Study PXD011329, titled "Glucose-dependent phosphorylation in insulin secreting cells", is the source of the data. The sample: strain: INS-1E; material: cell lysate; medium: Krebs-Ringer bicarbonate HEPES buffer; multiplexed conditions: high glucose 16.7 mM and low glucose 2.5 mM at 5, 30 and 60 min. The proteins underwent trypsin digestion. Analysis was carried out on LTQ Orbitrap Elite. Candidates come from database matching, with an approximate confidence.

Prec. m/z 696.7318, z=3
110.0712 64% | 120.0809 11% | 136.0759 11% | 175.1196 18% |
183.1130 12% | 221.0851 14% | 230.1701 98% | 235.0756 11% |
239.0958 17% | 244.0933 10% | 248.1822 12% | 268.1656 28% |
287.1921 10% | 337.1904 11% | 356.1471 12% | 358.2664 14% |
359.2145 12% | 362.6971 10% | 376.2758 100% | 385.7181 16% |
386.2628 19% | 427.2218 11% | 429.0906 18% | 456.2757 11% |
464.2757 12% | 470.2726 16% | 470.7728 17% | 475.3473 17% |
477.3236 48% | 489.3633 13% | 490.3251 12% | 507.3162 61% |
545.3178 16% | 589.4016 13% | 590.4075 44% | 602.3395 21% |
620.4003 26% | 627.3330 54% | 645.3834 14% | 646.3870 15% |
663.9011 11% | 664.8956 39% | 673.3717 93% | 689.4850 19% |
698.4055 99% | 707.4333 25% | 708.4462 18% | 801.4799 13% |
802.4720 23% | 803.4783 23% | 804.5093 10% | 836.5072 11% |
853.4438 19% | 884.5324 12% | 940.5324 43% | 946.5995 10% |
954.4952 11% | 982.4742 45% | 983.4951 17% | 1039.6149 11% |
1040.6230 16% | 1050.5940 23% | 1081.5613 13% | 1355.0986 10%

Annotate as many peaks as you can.
  376.2758 y1
  507.3162 y2
  620.4003 y3
  707.4333 y4
  545.3178 b3
  602.3395 b4
  673.3717 b5
  940.5324 b8
  358.2664 y1-H2O
  244.0933 DGA internal
  268.1656 PIG internal
  230.1701 whole tag

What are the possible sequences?
(+229.16)-SLDGAPIGVVDQSLMK(+229.16)
Conf.: 99%
Other candidates: none

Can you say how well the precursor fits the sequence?
With a calculated m/z of 696.7307, the error comes to +1.6 ppm.